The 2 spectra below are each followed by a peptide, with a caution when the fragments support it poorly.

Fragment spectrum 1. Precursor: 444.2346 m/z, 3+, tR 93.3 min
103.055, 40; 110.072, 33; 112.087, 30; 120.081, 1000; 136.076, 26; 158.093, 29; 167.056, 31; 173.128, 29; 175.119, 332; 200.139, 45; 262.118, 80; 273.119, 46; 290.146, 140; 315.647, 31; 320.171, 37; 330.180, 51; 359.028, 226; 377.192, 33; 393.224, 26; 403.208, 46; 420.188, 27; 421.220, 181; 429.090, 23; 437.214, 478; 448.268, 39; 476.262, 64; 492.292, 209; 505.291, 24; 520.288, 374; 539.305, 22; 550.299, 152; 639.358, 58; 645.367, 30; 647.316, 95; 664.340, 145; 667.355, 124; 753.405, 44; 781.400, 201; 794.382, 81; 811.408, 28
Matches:
1. RYTVFNLFDR (confidence 0.75)
Annotation:
* 112.087 = imm R-NH3
* 120.081 = imm F
* 136.076 = imm Y
* 158.093 = y1-NH3
* 175.119 = y1
* 262.118 = internal FN
* 273.119 = y2-NH3
* 290.146 = y2
* 320.171 = b2
* 393.224 = a3
* 403.208 = b3-H2O
* 420.188 = y3-NH3
* 421.220 = b3
* 437.214 = y3
* 492.292 = a4
* 520.288 = b4
* 550.299 = y4
* 639.358 = a5
* 647.316 = y5-NH3
* 664.340 = y5
* 667.355 = b5
* 753.405 = a6
* 781.400 = b6
* 794.382 = y6-NH3
* 811.408 = y6

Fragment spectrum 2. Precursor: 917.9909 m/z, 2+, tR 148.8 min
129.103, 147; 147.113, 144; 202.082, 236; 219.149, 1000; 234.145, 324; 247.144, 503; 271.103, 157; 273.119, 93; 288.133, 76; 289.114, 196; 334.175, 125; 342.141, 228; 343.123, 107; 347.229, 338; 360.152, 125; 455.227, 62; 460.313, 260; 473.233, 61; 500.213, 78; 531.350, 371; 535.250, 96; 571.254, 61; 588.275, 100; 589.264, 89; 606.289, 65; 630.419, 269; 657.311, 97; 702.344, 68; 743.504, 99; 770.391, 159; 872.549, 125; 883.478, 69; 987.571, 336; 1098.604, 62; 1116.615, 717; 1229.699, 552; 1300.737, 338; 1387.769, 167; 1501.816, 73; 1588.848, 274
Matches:
1. FVSNSAIEDEIVALLSK (confidence 0.75)
Annotation:
* 129.103 = y1-H2O
* 147.113 = y1
* 202.082 = internal SN
* 219.149 = a2
* 234.145 = y2
* 247.144 = b2
* 271.103 = internal SNS-H2O
* 273.119 = internal NSA
* 289.114 = internal SNS
* 334.175 = b3
* 347.229 = y3
* 360.152 = internal SNSA
* 460.313 = y4
* 531.350 = y5
* 535.250 = b5
* 588.275 = b6-H2O
* 589.264 = b6-NH3
* 606.289 = b6
* 630.419 = y6
* 702.344 = b7-NH3
* 743.504 = y7
* 872.549 = y8
* 987.571 = y9
* 1098.604 = y10-H2O
* 1116.615 = y10
* 1229.699 = y11
* 1300.737 = y12
* 1387.769 = y13
* 1501.816 = y14
* 1588.848 = y15

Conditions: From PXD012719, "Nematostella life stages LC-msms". This one is from Nematostella vectensis. The study compares proteomes, especially toxin abundances, across life stages of the sea anemone Nematostella vectensis. Unfertilized eggs (4 replicates) were re-run separately from other stages to avoid carry-over of abundant adult toxins, and one adult female sample was re-run for comparability with the earlier dataset. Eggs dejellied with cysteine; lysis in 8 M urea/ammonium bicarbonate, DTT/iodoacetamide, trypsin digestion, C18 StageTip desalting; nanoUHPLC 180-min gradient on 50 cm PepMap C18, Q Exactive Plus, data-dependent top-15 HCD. Digestion: trypsin. Precursors were fragmented using HCD.